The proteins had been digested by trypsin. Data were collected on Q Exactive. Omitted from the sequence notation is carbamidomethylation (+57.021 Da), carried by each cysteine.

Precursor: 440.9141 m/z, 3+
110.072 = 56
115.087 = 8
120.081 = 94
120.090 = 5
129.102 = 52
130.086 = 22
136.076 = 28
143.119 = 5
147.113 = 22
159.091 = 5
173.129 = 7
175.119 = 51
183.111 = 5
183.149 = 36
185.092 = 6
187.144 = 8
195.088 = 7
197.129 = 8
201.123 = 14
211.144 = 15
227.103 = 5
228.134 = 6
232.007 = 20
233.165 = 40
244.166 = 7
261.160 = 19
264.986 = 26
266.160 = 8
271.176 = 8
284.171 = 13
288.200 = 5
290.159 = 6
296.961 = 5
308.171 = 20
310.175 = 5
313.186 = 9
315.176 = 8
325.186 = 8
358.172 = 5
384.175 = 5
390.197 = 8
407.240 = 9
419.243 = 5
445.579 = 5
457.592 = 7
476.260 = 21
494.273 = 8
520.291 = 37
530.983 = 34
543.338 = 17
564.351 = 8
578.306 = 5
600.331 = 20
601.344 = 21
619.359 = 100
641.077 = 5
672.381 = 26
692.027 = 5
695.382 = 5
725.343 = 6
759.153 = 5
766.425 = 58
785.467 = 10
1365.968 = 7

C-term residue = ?
Lysine, i.e. K.

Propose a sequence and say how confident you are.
{"HGLVSLNPLNEK": "very high, 99%"}

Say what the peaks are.
110.072 [imm. H]; 129.102 [y1-18]; 130.086 [y1-17]; 147.113 [y1]; 476.260 [b5-18]; 600.331 [y5]; 308.171 [b3]; 407.240 [b4]; 494.273 [b5]; 390.197 [y3]; 195.088 [b2]; 290.159 [b3-18]

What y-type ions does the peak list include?
y1, y3 and y5.